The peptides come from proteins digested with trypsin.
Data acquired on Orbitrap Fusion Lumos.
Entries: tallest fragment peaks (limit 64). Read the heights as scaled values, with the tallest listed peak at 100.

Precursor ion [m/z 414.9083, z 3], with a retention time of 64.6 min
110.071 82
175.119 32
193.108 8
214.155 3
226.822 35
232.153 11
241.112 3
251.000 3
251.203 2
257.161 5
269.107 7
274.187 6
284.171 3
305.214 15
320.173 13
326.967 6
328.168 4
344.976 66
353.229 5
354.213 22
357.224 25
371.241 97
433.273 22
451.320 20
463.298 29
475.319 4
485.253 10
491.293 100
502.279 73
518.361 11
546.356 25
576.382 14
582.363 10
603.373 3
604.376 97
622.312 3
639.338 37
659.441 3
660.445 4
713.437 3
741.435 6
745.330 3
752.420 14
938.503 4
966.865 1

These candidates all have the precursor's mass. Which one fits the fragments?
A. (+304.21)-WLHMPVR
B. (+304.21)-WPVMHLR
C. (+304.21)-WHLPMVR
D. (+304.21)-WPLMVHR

Choose A, (+304.21)-WLHMPVR.

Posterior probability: 99%
Explained peaks:
110.071  immonium H
175.119  y1
241.112  int HM-CO
257.161  y2-NH3
269.107  int HM
274.187  y2
305.214  whole tag
320.173  y5^2+
328.168  int MPV
353.229  y3-H2O
354.213  y3-NH3
371.241  y3
463.298  a1
485.253  y4-NH3
491.293  b1
502.279  y4
576.382  a2
604.376  b2
622.312  y5-NH3
639.338  y5
713.437  a3
741.435  b3
752.420  y6